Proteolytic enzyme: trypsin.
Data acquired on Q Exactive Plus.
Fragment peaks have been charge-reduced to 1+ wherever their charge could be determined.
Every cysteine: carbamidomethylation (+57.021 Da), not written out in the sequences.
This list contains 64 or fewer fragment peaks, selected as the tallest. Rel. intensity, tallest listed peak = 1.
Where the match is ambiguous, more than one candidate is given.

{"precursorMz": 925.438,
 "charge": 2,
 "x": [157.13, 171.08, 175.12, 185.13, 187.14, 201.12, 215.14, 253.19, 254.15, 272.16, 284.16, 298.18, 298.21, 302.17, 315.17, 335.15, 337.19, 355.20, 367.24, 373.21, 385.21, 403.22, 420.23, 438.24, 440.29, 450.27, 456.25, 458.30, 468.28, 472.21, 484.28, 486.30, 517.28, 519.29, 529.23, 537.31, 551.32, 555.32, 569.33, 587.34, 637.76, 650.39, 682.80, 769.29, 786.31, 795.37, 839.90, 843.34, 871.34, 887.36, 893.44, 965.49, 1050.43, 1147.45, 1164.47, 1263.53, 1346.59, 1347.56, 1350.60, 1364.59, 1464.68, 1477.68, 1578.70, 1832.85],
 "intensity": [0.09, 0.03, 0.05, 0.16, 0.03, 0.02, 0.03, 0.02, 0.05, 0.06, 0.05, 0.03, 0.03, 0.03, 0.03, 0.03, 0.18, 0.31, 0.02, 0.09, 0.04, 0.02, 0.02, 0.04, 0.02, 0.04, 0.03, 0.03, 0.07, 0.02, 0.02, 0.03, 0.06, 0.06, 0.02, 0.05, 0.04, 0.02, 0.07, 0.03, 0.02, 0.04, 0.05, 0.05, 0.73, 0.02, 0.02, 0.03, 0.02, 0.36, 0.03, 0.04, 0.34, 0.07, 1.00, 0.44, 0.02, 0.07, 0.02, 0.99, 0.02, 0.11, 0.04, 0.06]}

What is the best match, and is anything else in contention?
ALSTITVNYTPCGHCR (99%)

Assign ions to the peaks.
- 157.13: a2
- 175.12: y1
- 185.13: b2
- 187.14: int. TI-CO
- 201.12: int. LS
- 215.14: int. TI
- 254.15: b3-H2O
- 272.16: b3
- 284.16: int. LST-H2O
- 302.17: int. LST
- 315.17: int. TVN
- 335.15: y2
- 355.20: b4-H2O
- 373.21: b4
- 403.22: int. STIT
- 458.30: a5
- 468.28: b5-H2O
- 472.21: y3
- 486.30: b5
- 529.23: y4
- 569.33: b6-H2O
- 587.34: b6
- 682.80: y11 2+
- 769.29: y6-NH3
- 786.31: y6
- 887.36: y7
- 1050.43: y8
- 1147.45: y9-NH3
- 1164.47: y9
- 1263.53: y10
- 1346.59: y11-H2O
- 1347.56: y11-NH3
- 1364.59: y11
- 1477.68: y12
- 1578.70: y13

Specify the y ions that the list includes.
y1, y2, y3, y4, y6, y7, y8, y9, y10, y11, y12 and y13.

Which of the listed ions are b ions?
b2, b3, b4, b5 and b6.

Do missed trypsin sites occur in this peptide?
Zero.